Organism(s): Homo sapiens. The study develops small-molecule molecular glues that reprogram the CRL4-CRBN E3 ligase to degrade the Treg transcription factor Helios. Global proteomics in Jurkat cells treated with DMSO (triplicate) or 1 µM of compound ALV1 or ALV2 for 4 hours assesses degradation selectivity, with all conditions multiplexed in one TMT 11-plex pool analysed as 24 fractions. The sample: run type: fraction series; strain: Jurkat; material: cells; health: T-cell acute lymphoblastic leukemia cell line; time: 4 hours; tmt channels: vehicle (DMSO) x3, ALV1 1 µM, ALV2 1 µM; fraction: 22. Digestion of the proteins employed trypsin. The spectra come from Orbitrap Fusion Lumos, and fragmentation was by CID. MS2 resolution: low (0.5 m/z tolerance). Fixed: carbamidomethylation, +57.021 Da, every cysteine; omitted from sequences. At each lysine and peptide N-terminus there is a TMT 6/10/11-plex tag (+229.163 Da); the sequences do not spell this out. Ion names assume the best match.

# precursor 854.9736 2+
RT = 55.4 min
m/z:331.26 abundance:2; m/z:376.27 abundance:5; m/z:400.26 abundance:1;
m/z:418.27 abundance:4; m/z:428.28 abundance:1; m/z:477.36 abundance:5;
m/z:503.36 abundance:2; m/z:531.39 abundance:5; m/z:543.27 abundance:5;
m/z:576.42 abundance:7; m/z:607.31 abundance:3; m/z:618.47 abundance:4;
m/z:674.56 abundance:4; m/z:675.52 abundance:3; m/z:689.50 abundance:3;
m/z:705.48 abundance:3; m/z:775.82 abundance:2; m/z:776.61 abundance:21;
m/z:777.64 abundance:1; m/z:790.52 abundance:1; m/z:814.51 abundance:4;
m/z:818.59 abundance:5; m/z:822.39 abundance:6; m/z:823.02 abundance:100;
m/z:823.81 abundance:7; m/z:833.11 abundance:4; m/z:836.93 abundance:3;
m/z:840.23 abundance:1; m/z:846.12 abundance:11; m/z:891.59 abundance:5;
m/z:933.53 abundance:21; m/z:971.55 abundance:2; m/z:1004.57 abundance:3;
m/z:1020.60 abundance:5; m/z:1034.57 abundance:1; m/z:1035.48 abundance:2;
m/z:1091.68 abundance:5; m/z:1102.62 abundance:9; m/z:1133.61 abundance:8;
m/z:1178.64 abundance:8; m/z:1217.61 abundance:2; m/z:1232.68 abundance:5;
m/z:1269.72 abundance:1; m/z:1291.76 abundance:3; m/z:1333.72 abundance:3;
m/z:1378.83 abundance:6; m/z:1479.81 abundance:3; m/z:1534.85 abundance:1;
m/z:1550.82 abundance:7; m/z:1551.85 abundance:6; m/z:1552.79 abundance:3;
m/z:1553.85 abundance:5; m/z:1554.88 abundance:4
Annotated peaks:
- y1 +K, 376.27
- y2 +T, 477.36
- y3 +V, 576.42
- y4 +E, 705.48
- y5 +A, 776.61
- y6 +D, 891.59
- y7 +E, 1020.60
- y8 +A, 1091.68
- y9 +S, 1178.64
- y10 +L, 1291.76
- y11 +S, 1378.83
- b1 +T, 331.26
- b2 +S, 418.27
- b3 +L, 531.39
- b4 +S, 618.47
- b5 +A, 689.50
- b6 +E, 818.59
- b7 +D, 933.53
- b8 +A, 1004.57
- b9 +E, 1133.61
- b10 +V, 1232.68
- b11 +T, 1333.72
- b2-H2O, 400.26
- a3, 503.36
- parent-H2O 2+, 846.12
- y5 13C, 777.64
Proposed peptide: TSLSAEDAEVTK
Probability: 0.99
PTMs: only the fixed ones | Elemental formula: C67[13C]8H127N15[15N]2O27 | Monoisotopic mass: 1707.9296 Da | Precursor mass error: +1.8 ppm | Explained intensity: 44% | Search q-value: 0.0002 | Taxon: Homo sapiens | Residues whose order the peaks leave open: none